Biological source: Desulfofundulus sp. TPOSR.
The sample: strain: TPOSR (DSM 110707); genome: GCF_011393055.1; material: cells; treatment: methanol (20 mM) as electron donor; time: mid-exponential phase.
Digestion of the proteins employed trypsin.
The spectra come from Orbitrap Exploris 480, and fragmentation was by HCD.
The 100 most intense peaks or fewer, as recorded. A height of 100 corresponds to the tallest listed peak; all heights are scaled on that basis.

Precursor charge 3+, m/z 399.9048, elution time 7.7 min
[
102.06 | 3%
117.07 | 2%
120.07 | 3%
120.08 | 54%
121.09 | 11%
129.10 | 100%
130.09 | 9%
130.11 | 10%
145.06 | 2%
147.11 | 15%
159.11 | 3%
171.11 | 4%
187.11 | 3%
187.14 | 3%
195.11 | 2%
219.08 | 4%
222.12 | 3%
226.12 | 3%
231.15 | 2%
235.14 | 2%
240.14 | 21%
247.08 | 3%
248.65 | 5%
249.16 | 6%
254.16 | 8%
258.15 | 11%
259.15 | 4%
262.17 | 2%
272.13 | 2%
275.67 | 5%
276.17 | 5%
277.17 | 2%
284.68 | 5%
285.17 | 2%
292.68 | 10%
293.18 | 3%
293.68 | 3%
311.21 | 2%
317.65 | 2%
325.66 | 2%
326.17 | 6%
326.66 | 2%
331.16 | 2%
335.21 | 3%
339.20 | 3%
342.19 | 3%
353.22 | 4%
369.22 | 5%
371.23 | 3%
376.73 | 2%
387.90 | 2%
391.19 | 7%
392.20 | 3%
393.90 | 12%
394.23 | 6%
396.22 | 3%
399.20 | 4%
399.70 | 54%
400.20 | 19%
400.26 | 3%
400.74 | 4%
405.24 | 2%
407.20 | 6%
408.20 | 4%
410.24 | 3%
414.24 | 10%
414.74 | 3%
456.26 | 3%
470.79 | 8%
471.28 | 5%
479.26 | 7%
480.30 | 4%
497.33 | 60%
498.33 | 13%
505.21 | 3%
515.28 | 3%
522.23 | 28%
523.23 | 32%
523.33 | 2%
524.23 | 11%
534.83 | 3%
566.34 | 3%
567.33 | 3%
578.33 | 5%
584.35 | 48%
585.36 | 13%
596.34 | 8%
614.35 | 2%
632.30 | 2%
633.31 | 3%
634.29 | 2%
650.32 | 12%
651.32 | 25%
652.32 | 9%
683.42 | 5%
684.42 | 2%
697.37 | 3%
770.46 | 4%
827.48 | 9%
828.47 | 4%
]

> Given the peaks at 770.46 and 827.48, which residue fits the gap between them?
The spacing of 57.02 matches glycine (G), whose residue mass is 57.02.

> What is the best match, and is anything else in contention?
EKLGSVSPRPK 99%

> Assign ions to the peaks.
129.10: y1-H2O, 497.33: y4, 584.35: y5, 240.14: b2-H2O, 147.11: y1, 585.36: y5 iso1, 498.33: y4 iso1, 393.90: p-H2O³⁺, 258.15: b2, 414.24: y8²⁺, 130.11: y1-H2O iso1, 292.68: y5²⁺, 827.48: y8, 130.09: y1-NH3, 470.79: y9²⁺, 596.34: b6-H2O, 249.16: y4²⁺, 394.23: p-H2O³⁺ iso1, 683.42: y6, 480.30: y4-NH3, 353.22: b3-H2O, 770.46: y7, 410.24: b4-H2O, 102.06: a1, 566.34: y5-H2O, 414.74: y8²⁺ iso1, 371.23: b3, 342.19: b7-H2O²⁺, 534.83: y10²⁺, 515.28: b5, 567.33: y5-NH3, 293.18: y5²⁺ iso1, 405.24: y8-H2O²⁺, 376.73: y7-H2O²⁺, 614.35: b6, 684.42: y6 iso1, 331.16: GSVS internal

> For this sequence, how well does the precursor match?
The error is +4.0 ppm relative to the theoretical m/z of 399.9032.

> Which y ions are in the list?
y1, y4, y5, y6, y7, y8, y9 and y10.

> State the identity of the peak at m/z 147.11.
At m/z 147.11 the ion is y1, which denotes the last residue (K), charge 1+.

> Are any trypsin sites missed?
Missed cleavages: 1; C-terminal to K2.